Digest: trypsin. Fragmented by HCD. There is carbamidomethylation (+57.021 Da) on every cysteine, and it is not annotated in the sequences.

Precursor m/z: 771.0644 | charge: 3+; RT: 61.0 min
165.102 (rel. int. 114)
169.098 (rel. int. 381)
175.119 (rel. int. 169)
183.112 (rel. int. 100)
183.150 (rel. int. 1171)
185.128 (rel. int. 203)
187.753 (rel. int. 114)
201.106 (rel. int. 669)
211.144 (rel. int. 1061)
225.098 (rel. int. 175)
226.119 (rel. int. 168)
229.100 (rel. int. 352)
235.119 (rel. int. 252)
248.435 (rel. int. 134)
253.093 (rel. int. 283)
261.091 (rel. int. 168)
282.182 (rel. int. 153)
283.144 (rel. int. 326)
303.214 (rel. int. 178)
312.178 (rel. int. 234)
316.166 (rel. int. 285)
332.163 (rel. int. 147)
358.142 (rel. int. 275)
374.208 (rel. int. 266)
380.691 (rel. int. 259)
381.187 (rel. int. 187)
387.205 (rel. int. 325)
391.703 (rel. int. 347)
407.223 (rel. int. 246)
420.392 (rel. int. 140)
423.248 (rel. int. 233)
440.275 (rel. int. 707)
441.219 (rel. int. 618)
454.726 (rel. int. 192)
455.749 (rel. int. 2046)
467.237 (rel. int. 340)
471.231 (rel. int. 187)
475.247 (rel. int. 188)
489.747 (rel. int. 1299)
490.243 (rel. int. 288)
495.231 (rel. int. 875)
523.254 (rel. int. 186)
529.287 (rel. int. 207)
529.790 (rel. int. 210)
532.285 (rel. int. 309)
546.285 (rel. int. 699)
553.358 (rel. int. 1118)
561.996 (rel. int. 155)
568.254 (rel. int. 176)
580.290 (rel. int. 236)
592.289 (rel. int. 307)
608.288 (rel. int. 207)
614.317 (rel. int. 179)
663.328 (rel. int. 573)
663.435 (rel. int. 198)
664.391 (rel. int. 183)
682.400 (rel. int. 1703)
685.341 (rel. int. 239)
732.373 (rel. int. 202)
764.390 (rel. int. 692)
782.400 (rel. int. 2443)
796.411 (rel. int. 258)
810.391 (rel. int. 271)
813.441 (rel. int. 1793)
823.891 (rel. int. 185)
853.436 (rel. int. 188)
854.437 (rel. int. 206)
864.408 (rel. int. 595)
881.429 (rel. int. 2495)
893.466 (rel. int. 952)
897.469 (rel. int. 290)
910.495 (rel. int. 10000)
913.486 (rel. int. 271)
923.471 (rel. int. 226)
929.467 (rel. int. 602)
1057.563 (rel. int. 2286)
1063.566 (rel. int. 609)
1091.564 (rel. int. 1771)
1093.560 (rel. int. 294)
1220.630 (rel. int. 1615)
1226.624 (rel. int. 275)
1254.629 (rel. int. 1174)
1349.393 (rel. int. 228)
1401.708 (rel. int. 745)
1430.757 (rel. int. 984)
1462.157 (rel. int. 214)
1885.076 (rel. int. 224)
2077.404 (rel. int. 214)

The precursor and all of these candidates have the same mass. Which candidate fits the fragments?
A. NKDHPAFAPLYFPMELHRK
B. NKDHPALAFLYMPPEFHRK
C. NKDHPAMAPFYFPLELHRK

A - NKDHPAFAPLYFPMELHRK. Matches among the b and y ions: 24 for A, 11 for B and 8 for C.

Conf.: almost certain
Peak identities: 169.098 = internal PA, 183.150 = internal PL-CO, 201.106 = internal PM-CO, 211.144 = internal PL, 225.098 = internal DH-CO, 226.119 = b2-NH3, 229.100 = internal PM, 235.119 = internal HP, 253.093 = internal DH, 261.091 = internal ME, 282.182 = internal APL, 303.214 = y2, 316.166 = internal PAF, 332.163 = b6++, 358.142 = internal PME, 374.208 = internal PLY, 381.187 = internal KDH, 387.205 = internal PAFA, 407.223 = y6++, 423.248 = y3-NH3, 440.275 = y3, 441.219 = b8++, 455.749 = y7++, 467.237 = a4, 471.231 = internal PMEL, 489.747 = b9++, 495.231 = b4, 529.287 = y8++, 529.790 = y8++ iso1, 546.285 = b10++, 553.358 = y4, 592.289 = b5, 608.288 = internal PMELH, 663.328 = b6, 664.391 = y5-H2O, 682.400 = y5, 764.390 = internal PMELHR, 782.400 = a7, 796.411 = y6-NH3, 810.391 = b7, 813.441 = y6, 853.436 = a8, 854.437 = a8 iso1, 864.408 = b8-NH3, 881.429 = b8, 893.466 = y7-NH3, 910.495 = y7, 1057.563 = y8, 1063.566 = a10, 1091.564 = b10, 1220.630 = y9, 1254.629 = b11, 1401.708 = b12, 1430.757 = y11